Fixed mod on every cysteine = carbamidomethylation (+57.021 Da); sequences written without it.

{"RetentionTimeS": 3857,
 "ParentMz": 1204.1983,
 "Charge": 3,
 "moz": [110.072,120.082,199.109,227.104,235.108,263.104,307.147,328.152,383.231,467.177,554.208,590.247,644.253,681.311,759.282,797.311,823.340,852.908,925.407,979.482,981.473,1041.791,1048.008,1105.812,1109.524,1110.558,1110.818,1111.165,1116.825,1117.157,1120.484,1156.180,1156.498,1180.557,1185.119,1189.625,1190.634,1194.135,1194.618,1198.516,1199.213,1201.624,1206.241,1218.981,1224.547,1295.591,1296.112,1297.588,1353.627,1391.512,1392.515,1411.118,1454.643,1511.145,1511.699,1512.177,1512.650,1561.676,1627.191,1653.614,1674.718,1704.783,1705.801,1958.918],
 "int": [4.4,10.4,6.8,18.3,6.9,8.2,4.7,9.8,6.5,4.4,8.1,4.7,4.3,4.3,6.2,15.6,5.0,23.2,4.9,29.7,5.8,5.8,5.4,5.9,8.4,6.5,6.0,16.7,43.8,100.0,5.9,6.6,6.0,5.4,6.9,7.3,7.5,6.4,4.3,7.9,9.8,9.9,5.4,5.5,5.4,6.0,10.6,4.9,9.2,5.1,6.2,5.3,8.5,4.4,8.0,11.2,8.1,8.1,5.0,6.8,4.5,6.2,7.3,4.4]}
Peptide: FDPETNSDDACTYHPGVPVFHDALKGWSCCK (near certain)
Mods: only the fixed ones
Molecular formula: C157H224N42O51S3
Theoretical neutral mass: 3609.5388 Da
Error: +9.5 ppm
Explained intensity: 56%
Backbone bonds with an ion: 15 of 30
Species: Homo sapiens
Neutral mass: 3609.573 Da
Order not shown by the fragments: F1-D2, P3-E4, N6-D9, A10-Y13, P15-V17, P18-F20, A23-L24, G26-W27, C30-K31
Fragment annotation: 1117.16 y29^3 iso1; 1116.83 y29^3; 979.48 y17^2; 852.91 y14^2; 797.31 y6; 120.08 immonium F; 328.15 int. PET; 1109.52 y9; 263.10 b2; 554.21 y4; 1561.68 y27^2; 1198.52 precursor-NH3^3; 235.11 a2; 1653.61 b14; 1704.78 y14; 1295.59 y22^2; 1048.01 y18^2; 1224.55 y10; 925.41 y7; 590.25 b5; 307.15 y2; 1674.72 y29^2; 467.18 y3; 1511.15 y26^2; 110.07 immonium H; 644.25 int. PETNSD; 681.31 y11^2

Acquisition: The origin of the sample is Homo sapiens. Sample conditions: extract: whole proteome; method: triplex SILAC (light/medium/heavy), basic reversed-phase fractionation, Q Exactive; silac mix: light DMSO, medium lenalidomide 1 uM, heavy lenalidomide 10 uM; fraction: 18. Digestion enzyme: trypsin. Precursor fragmentation: HCD.